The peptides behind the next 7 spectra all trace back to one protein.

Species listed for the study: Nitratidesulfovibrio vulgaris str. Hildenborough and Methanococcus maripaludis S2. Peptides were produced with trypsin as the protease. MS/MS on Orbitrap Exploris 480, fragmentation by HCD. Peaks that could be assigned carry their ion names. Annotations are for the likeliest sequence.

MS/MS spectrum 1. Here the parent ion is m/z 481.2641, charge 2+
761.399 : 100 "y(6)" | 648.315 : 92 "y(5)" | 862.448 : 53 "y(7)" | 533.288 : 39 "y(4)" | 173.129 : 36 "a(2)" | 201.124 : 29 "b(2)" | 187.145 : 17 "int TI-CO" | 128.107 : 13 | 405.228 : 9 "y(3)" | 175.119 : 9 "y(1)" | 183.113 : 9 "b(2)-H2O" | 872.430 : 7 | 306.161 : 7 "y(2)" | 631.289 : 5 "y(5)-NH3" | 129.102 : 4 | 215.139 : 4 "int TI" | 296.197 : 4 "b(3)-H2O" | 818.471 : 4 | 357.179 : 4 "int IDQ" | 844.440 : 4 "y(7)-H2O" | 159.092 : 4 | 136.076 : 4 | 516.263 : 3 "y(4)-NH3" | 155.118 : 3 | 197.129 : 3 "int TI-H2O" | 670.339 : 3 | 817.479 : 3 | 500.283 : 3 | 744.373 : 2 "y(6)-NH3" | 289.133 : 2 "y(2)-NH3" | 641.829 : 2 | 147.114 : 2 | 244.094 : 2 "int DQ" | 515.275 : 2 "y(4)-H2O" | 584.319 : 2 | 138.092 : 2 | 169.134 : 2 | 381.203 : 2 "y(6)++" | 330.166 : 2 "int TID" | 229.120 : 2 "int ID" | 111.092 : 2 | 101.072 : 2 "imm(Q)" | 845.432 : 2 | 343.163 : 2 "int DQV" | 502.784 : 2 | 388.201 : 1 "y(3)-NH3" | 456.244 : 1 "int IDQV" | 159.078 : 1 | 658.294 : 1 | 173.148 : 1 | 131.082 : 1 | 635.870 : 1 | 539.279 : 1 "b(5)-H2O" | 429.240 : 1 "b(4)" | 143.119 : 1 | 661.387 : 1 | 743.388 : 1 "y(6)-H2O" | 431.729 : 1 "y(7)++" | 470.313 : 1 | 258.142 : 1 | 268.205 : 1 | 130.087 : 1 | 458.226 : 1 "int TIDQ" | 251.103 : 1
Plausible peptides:
1. VTIDQVMR, 99%

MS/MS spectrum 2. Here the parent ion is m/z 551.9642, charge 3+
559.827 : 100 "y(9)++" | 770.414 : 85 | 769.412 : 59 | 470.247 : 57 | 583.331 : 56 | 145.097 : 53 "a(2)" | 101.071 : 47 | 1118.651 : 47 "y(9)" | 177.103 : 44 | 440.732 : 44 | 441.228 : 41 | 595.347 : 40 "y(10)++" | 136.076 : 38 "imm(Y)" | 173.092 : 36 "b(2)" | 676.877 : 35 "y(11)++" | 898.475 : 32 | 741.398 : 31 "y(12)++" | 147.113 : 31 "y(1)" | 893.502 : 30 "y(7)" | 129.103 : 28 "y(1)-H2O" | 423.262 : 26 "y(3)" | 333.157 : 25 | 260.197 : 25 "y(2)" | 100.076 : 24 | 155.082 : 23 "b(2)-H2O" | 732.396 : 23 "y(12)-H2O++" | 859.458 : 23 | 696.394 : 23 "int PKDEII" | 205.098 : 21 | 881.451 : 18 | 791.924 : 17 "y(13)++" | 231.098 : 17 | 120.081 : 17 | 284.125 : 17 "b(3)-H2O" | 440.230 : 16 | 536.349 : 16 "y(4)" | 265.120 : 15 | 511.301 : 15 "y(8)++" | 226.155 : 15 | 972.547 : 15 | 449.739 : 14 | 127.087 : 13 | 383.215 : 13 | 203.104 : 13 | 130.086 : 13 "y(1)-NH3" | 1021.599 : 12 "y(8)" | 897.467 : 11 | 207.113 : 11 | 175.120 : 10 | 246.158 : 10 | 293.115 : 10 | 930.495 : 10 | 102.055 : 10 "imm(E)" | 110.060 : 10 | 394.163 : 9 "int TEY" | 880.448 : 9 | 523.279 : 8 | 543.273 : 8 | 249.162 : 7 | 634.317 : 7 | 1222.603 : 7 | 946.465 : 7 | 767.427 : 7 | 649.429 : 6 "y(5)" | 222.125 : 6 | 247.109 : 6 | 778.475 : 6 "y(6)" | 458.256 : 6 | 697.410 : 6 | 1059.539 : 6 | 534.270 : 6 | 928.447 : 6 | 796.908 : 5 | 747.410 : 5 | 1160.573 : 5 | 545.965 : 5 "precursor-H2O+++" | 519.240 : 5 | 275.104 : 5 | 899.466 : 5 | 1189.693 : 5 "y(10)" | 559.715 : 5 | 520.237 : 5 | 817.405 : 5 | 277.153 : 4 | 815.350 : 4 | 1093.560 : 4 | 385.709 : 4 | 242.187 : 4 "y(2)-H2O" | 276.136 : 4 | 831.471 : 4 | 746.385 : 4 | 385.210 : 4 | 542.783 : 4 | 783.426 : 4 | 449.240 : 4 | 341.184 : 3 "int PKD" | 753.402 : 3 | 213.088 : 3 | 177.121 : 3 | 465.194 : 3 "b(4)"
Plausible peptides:
1. ATEYAPKDEIIYIK, 99%
Likely co-fragmented peptide: GFQWLSHAR, 2+, precursor 551.28. Ions: y(1) 175.120, b(2) 205.098, y(2) 246.158, b(3) 333.157, y(3) 383.215, y(4) 470.247, b(4) 519.240, y(5) 583.331, y(6) 769.412, y(7) 897.467

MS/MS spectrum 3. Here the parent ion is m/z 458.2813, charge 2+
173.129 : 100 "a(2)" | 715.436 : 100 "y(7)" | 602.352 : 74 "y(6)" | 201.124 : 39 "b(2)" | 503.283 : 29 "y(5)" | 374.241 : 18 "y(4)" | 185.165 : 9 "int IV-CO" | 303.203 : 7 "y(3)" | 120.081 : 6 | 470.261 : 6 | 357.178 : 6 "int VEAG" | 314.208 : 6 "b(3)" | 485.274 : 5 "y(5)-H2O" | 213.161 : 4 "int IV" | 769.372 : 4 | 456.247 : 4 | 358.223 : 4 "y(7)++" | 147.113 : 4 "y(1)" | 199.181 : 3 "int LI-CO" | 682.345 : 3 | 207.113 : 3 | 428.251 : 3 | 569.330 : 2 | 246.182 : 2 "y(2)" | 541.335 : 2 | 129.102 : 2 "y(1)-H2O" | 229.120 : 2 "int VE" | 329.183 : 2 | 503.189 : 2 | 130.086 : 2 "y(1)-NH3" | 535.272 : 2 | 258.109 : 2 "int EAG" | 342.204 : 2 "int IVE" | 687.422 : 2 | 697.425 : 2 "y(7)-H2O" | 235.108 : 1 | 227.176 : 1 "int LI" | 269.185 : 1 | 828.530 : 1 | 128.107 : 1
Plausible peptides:
1. SLIVEAGVK, 99%

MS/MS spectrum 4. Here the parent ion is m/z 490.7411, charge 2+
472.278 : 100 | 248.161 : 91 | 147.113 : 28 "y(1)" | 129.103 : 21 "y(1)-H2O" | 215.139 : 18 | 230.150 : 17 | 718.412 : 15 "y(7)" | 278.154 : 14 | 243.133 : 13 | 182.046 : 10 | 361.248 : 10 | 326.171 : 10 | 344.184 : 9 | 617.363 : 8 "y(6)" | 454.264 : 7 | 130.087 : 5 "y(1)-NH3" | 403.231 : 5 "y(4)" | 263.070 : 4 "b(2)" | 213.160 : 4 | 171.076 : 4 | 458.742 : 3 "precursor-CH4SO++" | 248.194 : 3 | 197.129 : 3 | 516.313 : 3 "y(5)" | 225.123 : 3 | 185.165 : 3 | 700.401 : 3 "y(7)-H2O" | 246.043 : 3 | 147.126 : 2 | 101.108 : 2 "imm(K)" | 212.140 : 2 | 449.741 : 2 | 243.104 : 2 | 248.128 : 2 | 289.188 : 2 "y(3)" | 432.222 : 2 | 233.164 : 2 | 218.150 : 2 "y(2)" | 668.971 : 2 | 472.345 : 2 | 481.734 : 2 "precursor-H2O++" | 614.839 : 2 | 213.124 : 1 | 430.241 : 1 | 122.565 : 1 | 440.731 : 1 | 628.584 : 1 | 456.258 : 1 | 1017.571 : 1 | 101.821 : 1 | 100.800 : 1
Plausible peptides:
1. DM[Oxidation]TTLNAAK, 99%

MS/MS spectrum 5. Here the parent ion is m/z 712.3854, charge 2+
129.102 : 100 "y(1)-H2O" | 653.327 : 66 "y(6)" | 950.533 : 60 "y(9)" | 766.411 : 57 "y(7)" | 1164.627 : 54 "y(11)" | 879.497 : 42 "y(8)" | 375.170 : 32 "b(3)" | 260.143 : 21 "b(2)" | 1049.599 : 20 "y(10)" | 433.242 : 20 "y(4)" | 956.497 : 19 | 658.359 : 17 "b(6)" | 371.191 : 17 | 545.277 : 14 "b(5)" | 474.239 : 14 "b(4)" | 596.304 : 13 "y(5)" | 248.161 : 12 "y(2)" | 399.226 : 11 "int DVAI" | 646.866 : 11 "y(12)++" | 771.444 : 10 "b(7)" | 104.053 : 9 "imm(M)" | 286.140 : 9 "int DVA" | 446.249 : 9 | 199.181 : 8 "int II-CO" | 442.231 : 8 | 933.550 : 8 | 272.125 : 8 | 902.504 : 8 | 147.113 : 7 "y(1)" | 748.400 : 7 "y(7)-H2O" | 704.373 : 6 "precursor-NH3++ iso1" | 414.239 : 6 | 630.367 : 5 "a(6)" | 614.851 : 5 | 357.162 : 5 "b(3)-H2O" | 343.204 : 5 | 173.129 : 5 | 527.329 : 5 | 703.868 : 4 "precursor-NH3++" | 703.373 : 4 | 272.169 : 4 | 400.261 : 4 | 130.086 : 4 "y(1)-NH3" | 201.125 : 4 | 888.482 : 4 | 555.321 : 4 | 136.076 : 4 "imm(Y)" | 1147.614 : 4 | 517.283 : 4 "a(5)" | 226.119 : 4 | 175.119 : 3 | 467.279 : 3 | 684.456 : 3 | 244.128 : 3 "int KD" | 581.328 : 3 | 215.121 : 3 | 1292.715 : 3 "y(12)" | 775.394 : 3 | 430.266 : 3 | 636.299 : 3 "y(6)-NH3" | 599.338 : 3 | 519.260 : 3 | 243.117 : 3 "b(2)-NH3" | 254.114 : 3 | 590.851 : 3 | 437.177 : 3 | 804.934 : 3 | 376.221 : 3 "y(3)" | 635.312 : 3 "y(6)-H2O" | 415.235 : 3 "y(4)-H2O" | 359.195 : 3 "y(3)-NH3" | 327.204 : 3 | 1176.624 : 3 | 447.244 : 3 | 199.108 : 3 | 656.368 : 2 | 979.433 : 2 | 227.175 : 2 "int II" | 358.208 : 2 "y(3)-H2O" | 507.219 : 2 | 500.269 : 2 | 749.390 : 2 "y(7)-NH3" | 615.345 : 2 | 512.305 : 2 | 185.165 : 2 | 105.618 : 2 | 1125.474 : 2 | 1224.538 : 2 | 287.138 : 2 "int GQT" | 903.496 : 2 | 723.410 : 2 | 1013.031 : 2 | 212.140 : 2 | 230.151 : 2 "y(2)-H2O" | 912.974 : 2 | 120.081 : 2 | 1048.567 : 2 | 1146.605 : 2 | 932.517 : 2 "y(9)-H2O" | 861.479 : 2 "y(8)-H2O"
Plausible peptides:
1. MKDVAIIGYGQTK, 99%

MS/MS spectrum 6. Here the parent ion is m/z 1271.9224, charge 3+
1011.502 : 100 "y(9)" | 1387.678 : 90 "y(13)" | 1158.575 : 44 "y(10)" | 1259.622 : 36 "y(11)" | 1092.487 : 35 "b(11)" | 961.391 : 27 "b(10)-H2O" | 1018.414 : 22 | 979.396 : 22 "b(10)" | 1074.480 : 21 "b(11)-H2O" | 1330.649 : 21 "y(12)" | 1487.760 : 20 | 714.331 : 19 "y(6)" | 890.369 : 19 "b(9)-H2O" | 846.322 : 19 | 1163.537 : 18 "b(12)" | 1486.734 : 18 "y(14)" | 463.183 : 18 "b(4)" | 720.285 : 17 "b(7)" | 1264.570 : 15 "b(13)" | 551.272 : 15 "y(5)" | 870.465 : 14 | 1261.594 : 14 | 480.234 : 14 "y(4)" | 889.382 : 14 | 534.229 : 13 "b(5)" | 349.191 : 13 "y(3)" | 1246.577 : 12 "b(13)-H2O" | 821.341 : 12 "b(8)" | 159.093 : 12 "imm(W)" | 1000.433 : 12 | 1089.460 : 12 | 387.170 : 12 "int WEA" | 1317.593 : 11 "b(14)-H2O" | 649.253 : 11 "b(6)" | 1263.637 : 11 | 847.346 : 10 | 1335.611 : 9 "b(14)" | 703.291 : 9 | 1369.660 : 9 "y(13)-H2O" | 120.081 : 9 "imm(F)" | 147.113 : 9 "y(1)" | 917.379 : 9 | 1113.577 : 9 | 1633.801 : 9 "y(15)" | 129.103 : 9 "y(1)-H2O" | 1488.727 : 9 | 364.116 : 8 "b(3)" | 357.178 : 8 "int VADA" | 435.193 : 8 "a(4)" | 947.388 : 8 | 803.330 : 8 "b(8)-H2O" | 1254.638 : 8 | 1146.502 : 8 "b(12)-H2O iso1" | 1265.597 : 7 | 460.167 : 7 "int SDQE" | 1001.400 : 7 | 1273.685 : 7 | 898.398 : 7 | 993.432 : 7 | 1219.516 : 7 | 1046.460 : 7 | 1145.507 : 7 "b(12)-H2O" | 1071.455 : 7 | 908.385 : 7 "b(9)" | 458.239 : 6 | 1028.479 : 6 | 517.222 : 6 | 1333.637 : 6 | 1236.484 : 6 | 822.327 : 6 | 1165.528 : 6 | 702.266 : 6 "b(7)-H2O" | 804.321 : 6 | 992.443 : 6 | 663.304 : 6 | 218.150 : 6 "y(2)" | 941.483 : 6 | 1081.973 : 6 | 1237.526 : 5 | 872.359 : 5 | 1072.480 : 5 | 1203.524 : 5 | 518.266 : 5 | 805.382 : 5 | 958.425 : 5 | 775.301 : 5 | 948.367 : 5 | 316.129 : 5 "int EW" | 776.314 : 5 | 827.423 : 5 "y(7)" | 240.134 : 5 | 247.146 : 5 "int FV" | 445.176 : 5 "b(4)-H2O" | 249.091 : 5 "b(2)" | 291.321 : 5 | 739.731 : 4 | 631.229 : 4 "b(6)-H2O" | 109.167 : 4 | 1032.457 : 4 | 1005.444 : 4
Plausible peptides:
1. M[Oxidation]TDVADATSAIATASDQEWEAFVGATFPSLYAMMAK, 99%

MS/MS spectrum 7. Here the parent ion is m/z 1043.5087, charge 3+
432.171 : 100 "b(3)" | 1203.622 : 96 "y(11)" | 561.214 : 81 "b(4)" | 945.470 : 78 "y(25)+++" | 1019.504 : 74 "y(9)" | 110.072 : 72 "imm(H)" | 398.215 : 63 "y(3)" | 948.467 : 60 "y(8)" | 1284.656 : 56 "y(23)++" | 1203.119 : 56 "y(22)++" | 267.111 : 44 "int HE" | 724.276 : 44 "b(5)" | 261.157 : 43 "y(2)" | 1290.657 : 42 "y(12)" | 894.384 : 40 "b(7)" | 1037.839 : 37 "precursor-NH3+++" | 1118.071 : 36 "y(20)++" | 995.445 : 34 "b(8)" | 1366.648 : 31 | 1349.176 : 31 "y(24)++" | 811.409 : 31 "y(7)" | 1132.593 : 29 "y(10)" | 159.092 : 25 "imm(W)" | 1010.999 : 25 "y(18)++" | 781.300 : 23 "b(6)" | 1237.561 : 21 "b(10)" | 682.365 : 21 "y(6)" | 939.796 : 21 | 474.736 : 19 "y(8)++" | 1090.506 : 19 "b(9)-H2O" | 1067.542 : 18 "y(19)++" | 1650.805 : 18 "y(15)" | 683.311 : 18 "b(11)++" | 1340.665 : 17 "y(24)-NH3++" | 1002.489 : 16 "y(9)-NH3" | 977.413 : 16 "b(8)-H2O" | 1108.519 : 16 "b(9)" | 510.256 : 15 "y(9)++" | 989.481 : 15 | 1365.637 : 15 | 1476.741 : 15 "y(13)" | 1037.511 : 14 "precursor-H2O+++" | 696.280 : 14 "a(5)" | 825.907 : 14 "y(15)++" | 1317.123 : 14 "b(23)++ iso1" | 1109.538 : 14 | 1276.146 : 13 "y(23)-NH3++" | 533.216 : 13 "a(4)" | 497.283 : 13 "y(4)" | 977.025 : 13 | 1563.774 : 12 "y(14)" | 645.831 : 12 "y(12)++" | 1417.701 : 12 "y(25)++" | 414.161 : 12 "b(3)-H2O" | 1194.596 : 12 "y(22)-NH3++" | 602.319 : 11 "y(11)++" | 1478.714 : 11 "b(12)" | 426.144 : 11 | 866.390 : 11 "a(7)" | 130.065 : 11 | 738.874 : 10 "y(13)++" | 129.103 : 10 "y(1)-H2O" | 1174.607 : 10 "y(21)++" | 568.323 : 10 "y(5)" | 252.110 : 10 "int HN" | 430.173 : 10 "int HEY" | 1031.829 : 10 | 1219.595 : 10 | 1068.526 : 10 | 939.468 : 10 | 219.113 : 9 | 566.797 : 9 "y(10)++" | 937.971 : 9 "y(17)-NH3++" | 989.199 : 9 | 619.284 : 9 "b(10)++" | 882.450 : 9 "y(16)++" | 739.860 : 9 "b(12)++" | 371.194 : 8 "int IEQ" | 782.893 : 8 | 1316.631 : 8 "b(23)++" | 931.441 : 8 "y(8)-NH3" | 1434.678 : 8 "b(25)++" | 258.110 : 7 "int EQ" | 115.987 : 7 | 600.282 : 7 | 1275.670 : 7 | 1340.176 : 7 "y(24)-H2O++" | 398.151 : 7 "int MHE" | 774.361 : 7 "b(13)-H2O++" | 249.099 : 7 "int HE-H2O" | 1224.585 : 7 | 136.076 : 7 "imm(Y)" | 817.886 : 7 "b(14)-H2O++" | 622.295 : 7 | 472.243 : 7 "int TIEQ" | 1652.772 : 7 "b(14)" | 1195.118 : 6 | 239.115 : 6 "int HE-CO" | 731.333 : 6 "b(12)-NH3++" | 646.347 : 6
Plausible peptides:
1. YMHEYGLTIEQLSSWSAIAHENAVHNK, 99%

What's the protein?
Acetyl-CoA C-acetyltransferase (MMP1212, Q6LXY2, Methanococcus maripaludis).

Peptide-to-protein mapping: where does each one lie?
MKDVAIIGYGQTK (1-13), SLIVEAGVK (24-32), MTDVADATSAIATASDQEWEAFVGATFPSLYAMMAK (115-150), YMHEYGLTIEQLSSWSAIAHENAVHNK (152-178), VTIDQVMR (186-193), ATEYAPKDEIIYIK (224-237), DMTTLNAAK (253-261).

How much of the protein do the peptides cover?
116 of 392 residues, which is 30%.